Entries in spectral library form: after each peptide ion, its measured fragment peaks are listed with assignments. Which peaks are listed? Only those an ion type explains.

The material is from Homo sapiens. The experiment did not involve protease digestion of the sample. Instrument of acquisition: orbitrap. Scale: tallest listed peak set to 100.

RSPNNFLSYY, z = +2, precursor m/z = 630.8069
• 87.0561 2 immonium N
• 120.0814 36 immonium F
• 136.0760 100 immonium Y
• 182.0814 30 y1
• 183.1132 2 int. LS-H2O
• 201.1235 3 int. LS
• 223.1080 26 int. SY-CO
• 251.1027 8 int. SY
• 345.1447 18 y2
• 455.2358 2 b4
• 569.2814 28 b5
• 688.3510 9 a6
• 716.3473 24 b6
• 801.4407 15 a7
• 829.4351 17 b7
• 898.4529 37 b8-H2O
• 916.4691 29 b8
• 1051.5334 12 a9
• 1079.5273 7 b9
• 1260.6055 5 parent
Chance of being right: 99%

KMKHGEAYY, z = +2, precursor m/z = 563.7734
• 84.0446 14 immonium E-H2O
• 84.0816 100 immonium K-NH3
• 102.0559 14 immonium E
• 110.0716 24 immonium H
• 136.0760 91 immonium Y
• 182.0816 38 y1
• 258.1102 5 int. GEA
• 260.1442 4 b2
• 345.1447 17 y2
• 507.2889 4 b4-H2O
• 711.3604 4 b6
• 739.2982 6 y6
• 782.3997 23 b7
• 945.4645 31 b8
Chance of being right: 99%

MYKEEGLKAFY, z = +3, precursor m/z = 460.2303
• 102.0547 5 immonium E
• 104.0533 99 immonium M
• 120.0813 87 immonium F
• 136.0759 100 immonium Y
• 182.0817 54 y1
• 191.1188 12 int. AF-CO
• 219.1133 7 int. AF
• 267.1167 27 a2
• 292.1669 17 int. YK
• 329.1500 16 y2
• 421.2082 7 int. YKE
• 528.2834 17 y4
• 698.3854 8 y6
• 827.4241 4 y7
• 938.4659 4 y8-H2O
• 956.4828 13 y8
• 1084.5649 13 y9
• 1378.6792 53 parent
Chance of being right: 99%

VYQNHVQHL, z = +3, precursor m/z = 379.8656
• 84.0447 6 immonium Q-NH3
• 86.0971 46 immonium L/I
• 101.0710 5 immonium Q
• 110.0714 53 immonium H
• 132.1013 14 y1
• 136.0757 100 immonium Y
• 235.1438 19 a2
• 252.1085 6 int. NH
• 269.1610 25 y2
• 292.1293 11 int. YQ
• 317.1763 5 y5^2
• 365.1935 5 int. HVQ
• 374.1974 4 y6^2
• 397.2203 6 y3
• 429.7156 17 y7-NH3^2
• 479.2371 7 int. QNHV
• 496.2846 8 y4
• 633.3413 7 y5
• 642.2956 7 b5
• 747.3888 17 y6
• 1038.5112 30 y8
• 1137.5704 29 parent
Chance of being right: 99%

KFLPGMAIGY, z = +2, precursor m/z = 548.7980
• 84.0813 33 immonium K-NH3
• 86.0971 100 immonium L/I
• 101.1079 4 a1
• 104.0537 9 immonium M
• 120.0812 33 immonium F
• 136.0761 64 immonium Y
• 155.0822 3 int. PG
• 171.1133 4 int. IG
• 182.0818 78 y1
• 239.1031 49 y2
• 286.1238 9 int. PGM
• 357.1602 41 int. PGMA
• 371.2455 16 b3-H2O
• 389.2552 20 b3
• 470.2430 18 int. PGMAI
• 674.3719 11 b6
• 708.3407 7 y7
• 717.4136 3 a7
• 745.4083 42 b7
• 858.4897 12 b8
• 915.5096 3 b9
Chance of being right: 99%